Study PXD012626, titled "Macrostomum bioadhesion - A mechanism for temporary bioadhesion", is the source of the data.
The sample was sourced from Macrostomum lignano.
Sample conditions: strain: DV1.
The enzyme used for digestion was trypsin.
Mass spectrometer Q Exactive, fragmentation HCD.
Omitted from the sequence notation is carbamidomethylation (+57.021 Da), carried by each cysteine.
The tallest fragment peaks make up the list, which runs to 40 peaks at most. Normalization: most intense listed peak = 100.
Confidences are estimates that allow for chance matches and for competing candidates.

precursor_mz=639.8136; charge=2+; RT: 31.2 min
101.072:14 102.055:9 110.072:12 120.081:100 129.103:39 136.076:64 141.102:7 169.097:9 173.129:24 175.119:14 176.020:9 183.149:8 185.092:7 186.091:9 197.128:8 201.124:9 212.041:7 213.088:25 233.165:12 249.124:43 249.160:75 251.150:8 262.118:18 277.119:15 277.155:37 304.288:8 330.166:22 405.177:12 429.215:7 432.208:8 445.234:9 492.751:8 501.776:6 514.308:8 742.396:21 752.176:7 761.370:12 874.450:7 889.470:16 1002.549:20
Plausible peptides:
- FEQLSKDTPDV (65%)
Precursor neutral mass: 1277.613 Da
Peaks accounted for:
  120.08 Imm-F
  249.12 a2
  330.17 y3
  277.12 b2
  101.07 Imm-Q
  761.37 y7
  405.18 b3
  102.06 Imm-E
  432.21 int. SKDT
  492.75 y9-H2O++
  429.22 y8-NH3++
  874.45 y8